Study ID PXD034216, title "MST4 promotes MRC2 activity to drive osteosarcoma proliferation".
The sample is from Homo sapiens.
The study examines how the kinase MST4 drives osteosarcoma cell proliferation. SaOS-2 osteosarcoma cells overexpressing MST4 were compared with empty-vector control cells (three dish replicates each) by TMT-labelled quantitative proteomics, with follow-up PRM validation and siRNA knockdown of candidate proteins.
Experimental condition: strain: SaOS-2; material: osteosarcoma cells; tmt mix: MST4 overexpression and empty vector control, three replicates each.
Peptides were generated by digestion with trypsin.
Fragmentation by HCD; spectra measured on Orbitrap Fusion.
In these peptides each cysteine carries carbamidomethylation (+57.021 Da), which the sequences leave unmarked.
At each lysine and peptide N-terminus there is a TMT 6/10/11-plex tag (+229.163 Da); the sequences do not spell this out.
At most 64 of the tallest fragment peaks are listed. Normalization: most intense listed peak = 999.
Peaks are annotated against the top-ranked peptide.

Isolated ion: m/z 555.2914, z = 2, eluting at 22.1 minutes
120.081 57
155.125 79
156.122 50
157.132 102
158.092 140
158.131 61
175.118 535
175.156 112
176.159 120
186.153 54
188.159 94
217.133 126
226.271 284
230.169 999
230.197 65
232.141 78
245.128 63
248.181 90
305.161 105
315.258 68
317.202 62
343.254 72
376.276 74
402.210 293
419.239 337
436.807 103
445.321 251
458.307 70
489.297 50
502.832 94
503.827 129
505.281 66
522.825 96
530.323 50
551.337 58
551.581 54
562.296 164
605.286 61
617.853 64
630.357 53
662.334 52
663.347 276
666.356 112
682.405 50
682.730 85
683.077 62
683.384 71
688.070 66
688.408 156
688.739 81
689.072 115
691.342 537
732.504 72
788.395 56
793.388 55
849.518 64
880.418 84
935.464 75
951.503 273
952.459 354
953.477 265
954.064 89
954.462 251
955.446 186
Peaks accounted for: 175.118 y1 +R; 419.239 y3 +PF; 793.388 y7; 317.202 b1 +S; 505.281 b3 +ST; 562.296 b4 +G; 691.342 b5 +E; 788.395 b6 +P; 935.464 b7 +F; 158.092 y1-NH3; 305.161 y2-NH3; 402.210 y3-NH3; 663.347 a5; 120.081 immonium F; 230.169 intact tag
Rank 1: SSTGEPFR (98%)
Mods: only the fixed ones
Chemical formula: C45[13C]4H77N12[15N]O16
Monoisotopic mass: 1108.5716 Da
Precursor mass error: -3.0 ppm
Backbone bonds with an ion: 6 of 7
From protein: CBP80/20-dependent translation initiation factor (CTIF, O43310)
Taxon: Homo sapiens
Precursor neutral mass: 1108.568 Da
Order not fixed by the main ion series: S2-T3